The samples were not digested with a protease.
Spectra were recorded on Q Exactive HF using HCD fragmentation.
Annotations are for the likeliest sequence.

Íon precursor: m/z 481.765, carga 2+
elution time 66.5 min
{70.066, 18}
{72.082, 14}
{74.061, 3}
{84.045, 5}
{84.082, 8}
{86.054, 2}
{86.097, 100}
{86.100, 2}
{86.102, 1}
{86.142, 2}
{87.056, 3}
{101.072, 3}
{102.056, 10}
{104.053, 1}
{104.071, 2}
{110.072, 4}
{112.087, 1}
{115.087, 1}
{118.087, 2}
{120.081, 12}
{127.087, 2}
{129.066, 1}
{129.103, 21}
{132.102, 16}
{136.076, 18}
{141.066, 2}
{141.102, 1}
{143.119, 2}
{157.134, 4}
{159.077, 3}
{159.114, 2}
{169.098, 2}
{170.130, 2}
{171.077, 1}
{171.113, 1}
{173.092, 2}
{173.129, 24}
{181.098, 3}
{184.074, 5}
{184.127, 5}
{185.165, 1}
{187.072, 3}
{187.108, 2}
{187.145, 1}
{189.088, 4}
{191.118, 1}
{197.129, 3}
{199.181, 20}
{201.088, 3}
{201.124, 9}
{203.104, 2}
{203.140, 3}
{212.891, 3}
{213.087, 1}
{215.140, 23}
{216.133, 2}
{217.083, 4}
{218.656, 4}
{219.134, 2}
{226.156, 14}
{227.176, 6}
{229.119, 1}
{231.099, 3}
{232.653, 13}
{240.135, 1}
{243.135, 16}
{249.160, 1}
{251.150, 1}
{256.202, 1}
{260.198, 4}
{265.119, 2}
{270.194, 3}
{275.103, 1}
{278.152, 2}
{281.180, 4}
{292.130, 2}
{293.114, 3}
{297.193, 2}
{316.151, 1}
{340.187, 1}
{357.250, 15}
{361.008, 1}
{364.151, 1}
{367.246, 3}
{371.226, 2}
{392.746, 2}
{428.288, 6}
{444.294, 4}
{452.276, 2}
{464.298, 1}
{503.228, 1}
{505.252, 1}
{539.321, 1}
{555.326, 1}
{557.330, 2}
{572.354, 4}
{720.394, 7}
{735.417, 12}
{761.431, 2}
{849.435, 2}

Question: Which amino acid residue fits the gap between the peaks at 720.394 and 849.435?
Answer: The spacing of 129.041 matches glutamate (E), whose residue mass is 129.043.

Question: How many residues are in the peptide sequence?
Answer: The peptide is 8 residues long.

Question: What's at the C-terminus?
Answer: Leucine or isoleucine, written L/I.

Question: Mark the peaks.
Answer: 132.102 [y1]; 260.198 [y2]; 357.250 [y3]; 428.288 [y4]; 557.330 [y5]; 720.394 [y6]; 849.435 [y7]; 243.135 [b2]; 539.321 [y5-H2O]; 215.140 [a2]; 141.102 [internal AP-CO]; 169.098 [internal AP]; 173.092 [internal EA-CO]; 201.088 [internal EA]; 226.156 [internal PK]; 265.119 [internal EY-CO]; 275.103 [internal EY-H2O]; 293.114 [internal EY]; 297.193 [internal APK]; 364.151 [internal YEA]; 70.066 [P immonium]; 84.045 [E-H2O immonium]; 84.082 [K-NH3 immonium]; 86.097 [L/I immonium]; 102.056 [E immonium]; 136.076 [Y immonium]

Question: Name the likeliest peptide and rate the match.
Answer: LEYEAPKL [0.99]

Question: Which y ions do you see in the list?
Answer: y1, y2, y3, y4, y5, y6 and y7.

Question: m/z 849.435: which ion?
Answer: m/z: 849.435 | Ion: y7 | Description: the last 7 residues (EYEAPKL), charge 1+